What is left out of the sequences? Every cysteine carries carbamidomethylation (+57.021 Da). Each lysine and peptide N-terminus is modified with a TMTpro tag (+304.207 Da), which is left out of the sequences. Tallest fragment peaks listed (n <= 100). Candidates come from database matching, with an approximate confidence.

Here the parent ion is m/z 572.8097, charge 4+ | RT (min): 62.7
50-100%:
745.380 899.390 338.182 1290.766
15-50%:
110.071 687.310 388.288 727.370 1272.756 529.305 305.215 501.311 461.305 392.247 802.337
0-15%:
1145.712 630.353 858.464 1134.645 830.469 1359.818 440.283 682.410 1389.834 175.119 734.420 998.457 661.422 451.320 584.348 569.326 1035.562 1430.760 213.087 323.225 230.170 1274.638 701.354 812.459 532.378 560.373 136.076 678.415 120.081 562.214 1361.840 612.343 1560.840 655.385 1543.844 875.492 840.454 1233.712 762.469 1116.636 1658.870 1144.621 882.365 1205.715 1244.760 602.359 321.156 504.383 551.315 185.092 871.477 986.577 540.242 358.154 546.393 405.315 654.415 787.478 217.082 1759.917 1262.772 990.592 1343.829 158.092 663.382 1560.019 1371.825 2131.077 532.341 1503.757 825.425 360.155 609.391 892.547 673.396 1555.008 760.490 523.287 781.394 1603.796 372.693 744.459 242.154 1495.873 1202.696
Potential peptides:
1. SHTDIKVPDFSDYR, probability 99%
Modified residues: only the fixed ones; Formula: C90[13C]14H160N22[15N]4O31; Mass error: +0.1 ppm; Taxon: Rattus norvegicus; Observed mass: 2287.210 Da; Order not fixed by the main ion series: S11-D12
Peaks accounted for: 175.119 -> y1, 338.182 -> y2, 540.242 -> y4, 687.310 -> y5, 802.337 -> y6, 899.390 -> y7, 998.457 -> y8, 1430.760 -> y9, 1543.844 -> y10, 1658.870 -> y11, 1759.917 -> y12, 392.247 -> b1, 529.305 -> b2, 630.353 -> b3, 745.380 -> b4, 858.464 -> b5, 1290.766 -> b6, 1389.834 -> b7, 158.092 -> y1-NH3, 321.156 -> y2-NH3, 882.365 -> y7-NH3, 612.343 -> b3-H2O, 727.370 -> b4-H2O, 840.454 -> b5-H2O, 1272.756 -> b6-H2O, 1371.825 -> b7-H2O, 501.311 -> a2, 602.359 -> a3, 830.469 -> a5, 1262.772 -> a6, 1361.840 -> a7, 185.092 -> int(PD-CO), 213.087 -> int(PD), 217.082 -> int(TD), 360.155 -> int(PDF), 504.383 -> int(KV-CO), 532.378 -> int(KV), 546.393 -> int(IK), 562.214 -> int(PDFSD), 661.422 -> int(DIK), 744.459 -> int(KVPD), 760.490 -> int(DIKV), 762.469 -> int(TDIK), 110.071 -> H immonium, 120.081 -> F immonium, 136.076 -> Y immonium, 305.215 -> tag ion

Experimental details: Material from Rattus norvegicus was analysed. Recorded for this sample: material: hippocampus; time: young adult (8 weeks old at start); tmt mix: ethanol gavage and water gavage rats; fraction: 2. Digestion was done with trypsin. Instrument = Q Exactive HF.